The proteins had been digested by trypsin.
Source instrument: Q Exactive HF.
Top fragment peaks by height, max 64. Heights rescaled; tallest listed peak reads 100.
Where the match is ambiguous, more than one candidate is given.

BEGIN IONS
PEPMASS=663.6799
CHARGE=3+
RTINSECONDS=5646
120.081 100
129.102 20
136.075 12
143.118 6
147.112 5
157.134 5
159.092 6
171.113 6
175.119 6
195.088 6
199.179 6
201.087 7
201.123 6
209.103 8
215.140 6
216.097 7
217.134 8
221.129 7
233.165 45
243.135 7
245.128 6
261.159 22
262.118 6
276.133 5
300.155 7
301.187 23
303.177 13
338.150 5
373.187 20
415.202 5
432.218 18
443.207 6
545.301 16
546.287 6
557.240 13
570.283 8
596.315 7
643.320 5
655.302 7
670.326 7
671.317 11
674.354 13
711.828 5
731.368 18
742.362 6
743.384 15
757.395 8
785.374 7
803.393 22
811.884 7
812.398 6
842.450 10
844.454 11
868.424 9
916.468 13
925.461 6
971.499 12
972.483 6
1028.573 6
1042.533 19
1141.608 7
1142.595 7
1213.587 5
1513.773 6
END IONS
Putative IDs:
1) FLSQPFQVAEVFTGHPGK | almost certain, 99%
PTMs: none
Chemical formula: C94H137N23O25
Error: +1.1 ppm
Matched intensity: 46%
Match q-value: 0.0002
Precursor neutral mass: 1988.018 Da
Order taken from the database: F1-L2, S3-Q4, P5-Q7, T13-H15, P16-G17
Peak labels:
* 120.08 = imm(F)
* 129.10 = y1-H2O
* 147.11 = y1
* 233.17 = a2
* 261.16 = b2
* 300.16 = VAE internal
* 301.19 = y3
* 373.19 = QPF internal
* 443.21 = FTGH internal
* 596.32 = y6
* 743.38 = y7
* 757.40 = y14^2
* 842.45 = y8
* 971.50 = y9
* 1042.53 = y10
* 1141.61 = y11
* 1513.77 = y14